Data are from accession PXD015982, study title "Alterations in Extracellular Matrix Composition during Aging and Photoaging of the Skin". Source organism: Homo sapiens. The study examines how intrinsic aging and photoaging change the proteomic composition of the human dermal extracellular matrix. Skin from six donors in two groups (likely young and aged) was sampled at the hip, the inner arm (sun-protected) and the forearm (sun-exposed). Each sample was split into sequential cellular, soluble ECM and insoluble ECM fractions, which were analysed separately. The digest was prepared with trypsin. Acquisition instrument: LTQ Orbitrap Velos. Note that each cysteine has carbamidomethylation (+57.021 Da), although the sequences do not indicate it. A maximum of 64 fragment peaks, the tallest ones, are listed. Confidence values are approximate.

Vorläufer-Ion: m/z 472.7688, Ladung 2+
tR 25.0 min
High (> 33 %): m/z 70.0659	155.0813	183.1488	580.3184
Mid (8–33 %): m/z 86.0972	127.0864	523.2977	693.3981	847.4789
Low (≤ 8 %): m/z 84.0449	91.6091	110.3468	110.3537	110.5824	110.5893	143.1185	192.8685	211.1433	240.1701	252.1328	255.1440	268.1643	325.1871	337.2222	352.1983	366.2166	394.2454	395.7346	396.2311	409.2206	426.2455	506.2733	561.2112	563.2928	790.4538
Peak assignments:
m/z 426.2455: y4
m/z 523.2977: y5 +P
m/z 580.3184: y6 +G
m/z 693.3981: y7 +I
m/z 790.4538: y8 +P
m/z 395.7346: y8++
m/z 847.4789: y9 +G
m/z 155.0813: b2 +PG
m/z 252.1328: b3 +P
m/z 255.1440: y2-NH3
m/z 409.2206: y4-NH3
m/z 506.2733: y5-NH3
m/z 563.2928: y6-NH3
m/z 127.0864: a2
m/z 183.1488: int PI-CO
m/z 211.1433: int PI
m/z 268.1643: int GPI
m/z 325.1871: int GPIG
m/z 70.0659: imm(P)
m/z 86.0972: imm(L/I)
Putative peptide: PGPIGPPGPR
Estimated confidence: 99%
Modifications: none
Monoisotopic mass: 943.5240 Da
Bond coverage: 6 of 9
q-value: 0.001
Measured neutral mass: 943.523 Da
Residues the ladder does not order: P7-R10